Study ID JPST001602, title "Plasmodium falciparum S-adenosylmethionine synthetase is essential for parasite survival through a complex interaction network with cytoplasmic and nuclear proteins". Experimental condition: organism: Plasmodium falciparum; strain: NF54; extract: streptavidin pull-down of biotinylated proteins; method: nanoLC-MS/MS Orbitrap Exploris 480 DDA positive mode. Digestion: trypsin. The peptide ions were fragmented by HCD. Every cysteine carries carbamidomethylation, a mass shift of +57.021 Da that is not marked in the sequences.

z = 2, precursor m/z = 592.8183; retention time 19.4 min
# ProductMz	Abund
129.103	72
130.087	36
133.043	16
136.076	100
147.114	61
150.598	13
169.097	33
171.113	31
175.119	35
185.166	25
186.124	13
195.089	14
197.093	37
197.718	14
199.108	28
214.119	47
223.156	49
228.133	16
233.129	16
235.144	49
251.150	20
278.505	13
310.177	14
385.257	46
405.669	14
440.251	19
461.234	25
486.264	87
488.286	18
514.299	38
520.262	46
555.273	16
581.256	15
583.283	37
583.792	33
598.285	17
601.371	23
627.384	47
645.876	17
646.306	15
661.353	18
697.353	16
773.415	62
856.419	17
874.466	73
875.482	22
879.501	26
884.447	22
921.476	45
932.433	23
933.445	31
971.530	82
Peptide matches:
* VNPTGDINVQK (99%)
Mods: none
Theoretical neutral mass: 1183.6197 Da
Mass error: +2.0 ppm
Cleavages seen: 6 of 10
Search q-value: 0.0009
Measured neutral mass: 1183.622 Da
Order not fixed by the main ion series: V1-N2, G5-D6, N8-Q10
Interpreted peaks: 129.103: y1-18 | 130.087: y1-17 | 147.114: y1 | 186.124: a2 | 197.093: b2-17 | 214.119: b2 | 486.264: y9^2+ | 488.286: y4 | 598.285: internal PTGDIN | 601.371: y5 | 697.353: b7 | 773.415: y7 | 874.466: y8 | 971.530: y9